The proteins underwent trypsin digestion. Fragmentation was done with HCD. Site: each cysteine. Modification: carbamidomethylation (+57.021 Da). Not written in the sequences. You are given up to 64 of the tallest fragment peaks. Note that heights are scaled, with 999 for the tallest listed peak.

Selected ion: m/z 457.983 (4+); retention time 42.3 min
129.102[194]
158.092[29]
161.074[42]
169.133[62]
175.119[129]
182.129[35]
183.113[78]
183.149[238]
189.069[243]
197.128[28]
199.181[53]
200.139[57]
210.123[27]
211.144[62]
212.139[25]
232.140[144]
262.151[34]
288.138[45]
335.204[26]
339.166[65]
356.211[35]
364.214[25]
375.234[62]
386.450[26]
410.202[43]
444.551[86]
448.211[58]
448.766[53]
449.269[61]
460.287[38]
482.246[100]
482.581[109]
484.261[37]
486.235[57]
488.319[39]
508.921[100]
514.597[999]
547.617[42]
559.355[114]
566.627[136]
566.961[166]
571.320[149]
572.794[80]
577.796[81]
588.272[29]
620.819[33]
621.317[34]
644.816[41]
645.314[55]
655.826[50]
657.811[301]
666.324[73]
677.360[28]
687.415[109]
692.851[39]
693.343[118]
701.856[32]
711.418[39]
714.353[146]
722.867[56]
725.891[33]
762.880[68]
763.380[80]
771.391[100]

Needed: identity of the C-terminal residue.
Arginine, symbol R.

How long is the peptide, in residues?
The peptide has 16 residues.

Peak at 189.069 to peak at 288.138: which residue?
gap=99.069; residue=valine (V); residue mass=99.068

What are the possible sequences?
1. MGVPICGACRRPIEGR (confident, 99%)

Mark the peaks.
y1 = 175.119; y2 = 232.140; y5 = 571.320; y6++ = 364.214; y11++ = 666.324; y11+++ = 444.551; y12++ = 722.867; y12+++ = 482.246; y13++ = 771.391; y13+++ = 514.597; y14+++ = 547.617; y15+++ = 566.627; b2 = 189.069; b3 = 288.138; y1-NH3 = 158.092; y10-NH3++ = 577.796; y11-NH3++ = 657.811; y12-NH3++ = 714.353; y13-NH3++ = 762.880; a2 = 161.074; int. VP-CO = 169.133; int. PI-CO = 183.149; int. VP = 197.128; int. PI = 211.144; y12+++ isotope = 482.581; y15+++ isotope = 566.961; y13-NH3++ isotope = 763.380

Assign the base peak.
m/z 514.597 is y13+++: the last 13 residues (PICGACRRPIEGR), charge 3+.